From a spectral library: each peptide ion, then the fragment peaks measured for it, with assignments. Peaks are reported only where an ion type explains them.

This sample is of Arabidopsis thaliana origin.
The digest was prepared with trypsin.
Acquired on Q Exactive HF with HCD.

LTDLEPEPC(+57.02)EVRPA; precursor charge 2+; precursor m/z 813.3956
    1054.495|999 y9
    828.401|465 y7
    330.165|433 b3
    312.154|280 b3-H2O
    201.123|165 internal-DL-CO
    243.133|125 internal-LE
    459.207|124 internal-TDLE
    442.276|120 y4
    215.139|114 b2
    1183.536|112 y10
    229.118|106 internal-DL
    197.128|90 b2-H2O
    227.102|80 internal-EP
    414.704|78 y7 2+
    415.254|75 a4
    217.081|74 internal-TD
    187.144|69 a2
    358.159|66 internal-DLE
    199.107|65 internal-EP-CO
    343.209|59 y3
    387.132|56 internal-EPC(+57.02)
    187.107|42 y2
    258.090|40 internal-PC(+57.02)
    443.248|38 b4
    1165.536|37 y10-H2O
    642.301|36 internal-PC(+57.02)EVR
    486.200|34 internal-PC(+57.02)EV
    1296.627|33 y11
    957.446|31 y8
    571.321|30 y5
    1411.659|30 y12
    572.296|26 b5
    1037.462|26 b9-H2O
    544.297|26 a5
    225.122|25 internal-LE-H2O
    731.348|24 y6
    302.169|22 a3
    811.373|17 y7-NH3
    554.277|17 b5-H2O
    712.296|16 internal-PEPC(+57.02)EV
    939.430|15 y8-H2O
    1036.478|15 y9-H2O
    189.086|14 internal-TD-CO
    340.149|13 internal-DLE-H2O
P(correct): 0.99

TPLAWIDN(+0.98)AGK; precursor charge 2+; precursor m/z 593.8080
    875.421|999 y8
    183.148|937 internal-PL-CO
    171.112|899 a2
    275.170|763 y3
    505.223|725 y5
    199.107|663 b2
    804.383|610 y7
    211.143|584 internal-PL
    618.305|579 y6
    312.190|531 b3
    390.196|501 y4
    204.133|490 y2
    258.122|461 internal-AW
    988.503|428 y9
    159.091|407 Imm-W
    282.180|393 internal-PLA
    129.102|313 y1-H2O
    383.227|293 b4
    294.179|293 b3-H2O
    147.112|258 y1
    272.174|234 internal-WI-CO
    186.123|144 y2-H2O
    371.205|139 internal-LAW
    344.143|129 internal-IDN(+0.98)
    130.085|120 y1-NH3
    157.132|115 internal-LA-CO
    530.223|105 internal-WIDN(+0.98)
    365.217|96 b4-H2O
    468.256|93 internal-PLAW
    487.213|84 y5-H2O
    230.127|54 internal-AW-CO
    359.118|50 internal-DN(+0.98)AG
    181.096|49 b2-H2O
    185.127|49 internal-LA
    600.295|48 y6-H2O
    302.097|47 internal-DN(+0.98)A
    355.234|46 a4
    300.168|44 internal-WI
    786.378|41 y7-H2O
    1085.558|40 y10
    569.304|35 b5
    543.284|34 y10 2+
    541.312|31 a5
P(correct): 0.99